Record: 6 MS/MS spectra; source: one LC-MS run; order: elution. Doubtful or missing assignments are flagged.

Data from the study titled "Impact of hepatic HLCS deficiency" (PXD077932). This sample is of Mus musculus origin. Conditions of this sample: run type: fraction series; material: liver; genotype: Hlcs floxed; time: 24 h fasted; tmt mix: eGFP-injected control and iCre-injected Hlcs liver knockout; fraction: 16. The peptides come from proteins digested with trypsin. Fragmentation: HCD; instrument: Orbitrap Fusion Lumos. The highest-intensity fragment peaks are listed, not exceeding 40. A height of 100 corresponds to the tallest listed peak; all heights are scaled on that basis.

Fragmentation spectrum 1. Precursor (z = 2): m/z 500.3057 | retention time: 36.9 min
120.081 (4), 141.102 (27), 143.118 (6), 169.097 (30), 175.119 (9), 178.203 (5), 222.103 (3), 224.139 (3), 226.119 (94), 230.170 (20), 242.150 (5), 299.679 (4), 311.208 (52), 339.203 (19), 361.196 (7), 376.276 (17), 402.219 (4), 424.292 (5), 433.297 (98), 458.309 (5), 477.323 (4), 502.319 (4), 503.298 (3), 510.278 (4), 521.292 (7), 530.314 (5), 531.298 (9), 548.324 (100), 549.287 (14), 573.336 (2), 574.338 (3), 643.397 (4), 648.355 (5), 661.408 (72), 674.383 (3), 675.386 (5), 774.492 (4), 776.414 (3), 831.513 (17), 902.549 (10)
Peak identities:
- y1, 376.28
- y3, 548.32
- y4, 661.41
- b3, 339.20
- y3-H2O, 530.31
- y3-NH3, 531.30
- y4-H2O, 643.40
- a3, 311.21
- intact tag, 230.17
Call: IPQIGDK[TMT6plex]
Estimated confidence: 70%
Alternative assignments: another sequence or form (30%)

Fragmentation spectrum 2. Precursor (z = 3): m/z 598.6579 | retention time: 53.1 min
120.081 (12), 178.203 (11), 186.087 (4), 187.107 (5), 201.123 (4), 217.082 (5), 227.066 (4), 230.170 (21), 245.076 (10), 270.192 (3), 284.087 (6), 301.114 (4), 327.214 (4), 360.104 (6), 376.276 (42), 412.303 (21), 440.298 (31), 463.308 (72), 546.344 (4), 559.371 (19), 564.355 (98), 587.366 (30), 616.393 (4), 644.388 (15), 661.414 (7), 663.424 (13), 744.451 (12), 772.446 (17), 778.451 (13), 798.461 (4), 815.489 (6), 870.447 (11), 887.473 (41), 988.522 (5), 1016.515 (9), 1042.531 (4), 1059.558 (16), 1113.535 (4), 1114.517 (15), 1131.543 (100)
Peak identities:
- y1, 376.28
- y2, 463.31
- y3, 564.36
- y4, 663.42
- y5, 778.45
- b2, 270.19
- b3, 327.21
- b4, 440.30
- b5, 587.37
- b6, 644.39
- b7, 772.45
- b8, 887.47
- b9, 1016.52
- b10, 1131.54
- y3-H2O, 546.34
- b8-NH3, 870.45
- b10-H2O, 1113.54
- b10-NH3, 1114.52
- a4, 412.30
- a5, 559.37
- a6, 616.39
- a7, 744.45
- a9, 988.52
- int GQ, 186.09
- int VT, 201.12
- int DE-CO, 217.08
- int DE-H2O, 227.07
- int DE, 245.08
- int GQD, 301.11
- int DED, 360.10
- F immonium, 120.08
- intact tag, 230.17
Call: RIGIFGQDEDVTSK[TMT6plex]
Estimated confidence: 99%
Modifications: a TMT 6/10/11-plex tag on K14; Species: Mus musculus; Order not shown by the fragments: R1-I2

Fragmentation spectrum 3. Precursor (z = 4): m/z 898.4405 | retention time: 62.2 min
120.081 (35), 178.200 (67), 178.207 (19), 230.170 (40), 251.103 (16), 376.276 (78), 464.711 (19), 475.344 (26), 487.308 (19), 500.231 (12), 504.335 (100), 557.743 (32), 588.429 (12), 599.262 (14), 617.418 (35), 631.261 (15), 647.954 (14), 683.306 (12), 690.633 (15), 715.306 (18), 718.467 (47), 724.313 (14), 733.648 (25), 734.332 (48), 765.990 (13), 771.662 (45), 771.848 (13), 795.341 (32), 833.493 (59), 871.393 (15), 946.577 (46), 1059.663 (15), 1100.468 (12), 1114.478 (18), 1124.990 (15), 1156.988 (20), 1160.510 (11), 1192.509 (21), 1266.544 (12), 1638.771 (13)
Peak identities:
- y1, 376.28
- y2, 504.34
- y3, 617.42
- y4, 718.47
- y5, 833.49
- y6, 946.58
- y7, 1059.66
- b4, 734.33
- b5, 871.39
- b6++, 464.71
- b7++, 500.23
- b8, 1114.48
- b8++, 557.74
- b9++, 631.26
- b11++, 724.31
- b16+++, 690.63
- b17+++, 733.65
- b18++, 1156.99
- b18+++, 771.66
- b19++, 1192.51
- b19+++, 795.34
- y2-NH3, 487.31
- b11-H2O++, 715.31
- b12-H2O++, 771.85
- F immonium, 120.08
- intact tag, 230.17
Call: [TMT6plex]-QC[Carbamidomethyl]TDHGADM[Oxidation]VSIHNEEENAFILDTLQK[TMT6plex] isolated at M+1
Estimated confidence: 99%
Modifications: a TMT 6/10/11-plex tag on the N-terminus, carbamidomethylation on C2, oxidation on M9 and a TMT 6/10/11-plex tag on K27; Species: Mus musculus; Order not shown by the fragments: Q1-D4, V10-S11, I12-E16

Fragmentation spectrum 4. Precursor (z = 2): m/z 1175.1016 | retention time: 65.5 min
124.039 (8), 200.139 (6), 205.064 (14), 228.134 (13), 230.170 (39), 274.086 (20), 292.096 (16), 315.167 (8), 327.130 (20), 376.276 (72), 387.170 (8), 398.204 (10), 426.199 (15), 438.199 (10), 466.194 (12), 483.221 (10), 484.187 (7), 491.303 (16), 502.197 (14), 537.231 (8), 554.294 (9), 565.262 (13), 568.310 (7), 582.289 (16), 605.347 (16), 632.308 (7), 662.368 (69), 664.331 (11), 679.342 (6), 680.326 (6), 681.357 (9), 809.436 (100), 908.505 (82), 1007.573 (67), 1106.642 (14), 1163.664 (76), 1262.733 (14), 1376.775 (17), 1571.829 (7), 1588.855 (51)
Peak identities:
- y1, 376.28
- y2, 491.30
- y3, 605.35
- y4, 662.37
- y5, 809.44
- y6, 908.51
- y7, 1007.57
- y8, 1106.64
- y9, 1163.66
- y10, 1262.73
- y11, 1376.78
- y13, 1588.86
- b2, 205.06
- b3, 292.10
- b6, 632.31
- y13-NH3, 1571.83
- b3-H2O, 274.09
- b4-H2O, 387.17
- b5-NH3, 502.20
- b6-CH4SO, 568.31
- int LN-CO, 200.14
- int LN, 228.13
- int SLN, 315.17
- int PDN, 327.13
- int PDNV, 426.20
- int PDNVG, 483.22
- int PDNVGV, 582.29
- intact tag, 230.17
Call: GM[Oxidation]SLNLEPDNVGVVVFGNDK[TMT6plex]
Estimated confidence: 99%
Modifications: oxidation on M2 and a TMT 6/10/11-plex tag on K20; Species: Mus musculus; Order not shown by the fragments: G1-M2, L4-L6, P8-D9

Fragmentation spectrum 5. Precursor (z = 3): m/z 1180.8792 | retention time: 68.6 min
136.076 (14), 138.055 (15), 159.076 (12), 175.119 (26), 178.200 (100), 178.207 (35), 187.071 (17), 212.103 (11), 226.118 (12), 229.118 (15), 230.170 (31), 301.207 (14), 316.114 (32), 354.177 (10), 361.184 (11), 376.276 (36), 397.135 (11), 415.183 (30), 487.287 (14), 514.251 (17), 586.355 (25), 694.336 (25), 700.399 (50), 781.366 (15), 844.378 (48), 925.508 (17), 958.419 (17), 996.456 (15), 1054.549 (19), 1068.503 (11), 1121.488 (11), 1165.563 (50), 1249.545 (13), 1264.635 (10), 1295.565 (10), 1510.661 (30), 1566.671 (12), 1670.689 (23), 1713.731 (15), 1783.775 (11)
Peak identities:
- y1, 175.12
- y3, 361.18
- y7, 844.38
- y8, 958.42
- y9, 1121.49
- y10, 1249.55
- y13, 1566.67
- y14, 1713.73
- b1, 301.21
- b2, 487.29
- b3, 586.36
- b4, 700.40
- b6, 925.51
- b7, 1054.55
- int EGE, 316.11
- Y immonium, 136.08
- intact tag, 230.17
Call: [TMT6plex]-AWVNPQEGC[Carbamidomethyl]EVDLVFSTEQYNPEQEGER isolated at M+1
Estimated confidence: 99%
Modifications: a TMT 6/10/11-plex tag on the N-terminus and carbamidomethylation on C9; Species: Mus musculus; Order not shown by the fragments: P5-Q6, G8-V14, S16-E18, P22-E25, G26-E27

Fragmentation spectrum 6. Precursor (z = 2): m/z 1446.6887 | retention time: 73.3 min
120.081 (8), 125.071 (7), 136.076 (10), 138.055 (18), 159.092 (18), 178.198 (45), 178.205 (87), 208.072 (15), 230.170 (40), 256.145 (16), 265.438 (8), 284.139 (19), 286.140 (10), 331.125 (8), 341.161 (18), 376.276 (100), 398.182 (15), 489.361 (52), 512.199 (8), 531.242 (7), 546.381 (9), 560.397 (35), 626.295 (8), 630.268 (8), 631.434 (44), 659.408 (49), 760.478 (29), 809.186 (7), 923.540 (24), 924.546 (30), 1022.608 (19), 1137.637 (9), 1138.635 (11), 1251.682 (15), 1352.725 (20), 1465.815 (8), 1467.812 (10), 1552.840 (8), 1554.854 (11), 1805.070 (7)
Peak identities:
- y1, 376.28
- y2, 489.36
- y3, 560.40
- y4, 631.43
- y5, 760.48
- y6, 923.54
- y7, 1022.61
- y8, 1137.64
- y9, 1251.68
- y10, 1352.73
- y11, 1465.82
- y12, 1552.84
- b3, 286.14
- b6, 626.30
- int PW-CO, 256.15
- int PW, 284.14
- int TND, 331.13
- int PWG, 341.16
- int PWGG, 398.18
- Y immonium, 136.08
- W immonium, 159.09
- intact tag, 230.17
- y8 isotope, 1138.64
Call: VADPWGGSYMM[Oxidation]ESLTNDVYEAALK[TMT6plex]
Estimated confidence: 50%
Alternative assignments: VADPWGGSYM[Oxidation]MESLTNDVYEAALK[TMT6plex] (45%)
Species: Mus musculus